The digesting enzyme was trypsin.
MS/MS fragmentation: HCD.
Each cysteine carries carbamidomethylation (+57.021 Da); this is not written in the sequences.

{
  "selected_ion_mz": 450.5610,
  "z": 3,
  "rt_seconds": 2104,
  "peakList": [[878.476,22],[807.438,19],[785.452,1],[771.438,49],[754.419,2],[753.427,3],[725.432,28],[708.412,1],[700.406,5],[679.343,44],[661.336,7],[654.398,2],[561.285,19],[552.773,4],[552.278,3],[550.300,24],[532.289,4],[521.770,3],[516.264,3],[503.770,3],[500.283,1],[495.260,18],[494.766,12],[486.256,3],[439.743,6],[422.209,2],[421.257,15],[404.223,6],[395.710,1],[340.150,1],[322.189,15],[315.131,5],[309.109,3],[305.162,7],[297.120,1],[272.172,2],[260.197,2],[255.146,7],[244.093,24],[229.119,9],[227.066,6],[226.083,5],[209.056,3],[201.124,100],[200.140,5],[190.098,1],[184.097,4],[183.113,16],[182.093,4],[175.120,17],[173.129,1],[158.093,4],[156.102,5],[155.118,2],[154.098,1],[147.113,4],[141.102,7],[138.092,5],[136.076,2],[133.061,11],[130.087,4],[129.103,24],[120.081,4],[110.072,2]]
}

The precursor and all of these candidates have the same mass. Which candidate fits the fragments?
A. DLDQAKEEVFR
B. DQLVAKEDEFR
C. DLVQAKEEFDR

The answer is A, DLDQAKEEVFR.

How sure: high, 99%
Assigned peaks: {"y1+": 175.120, "y2+": 322.189, "y3+": 421.257, "y4+": 550.300, "y5+": 679.343, "y6+": 807.438, "y6++": 404.223, "y7+": 878.476, "y7++": 439.743, "y8++": 503.770, "y9++": 561.285, "b2+": 229.119, "y1-NH3+": 158.093, "y2-NH3+": 305.162, "y4-H2O+": 532.289, "y5-H2O+": 661.336, "y6-NH3++": 395.710, "y8-H2O++": 494.766, "y8-NH3++": 495.260, "y9-H2O++": 552.278, "y9-NH3++": 552.773, "a2+": 201.124, "internal AK": 200.140, "internal DQ": 244.093, "internal DQA": 315.131, "internal KEEV": 486.256, "Imm-F": 120.081}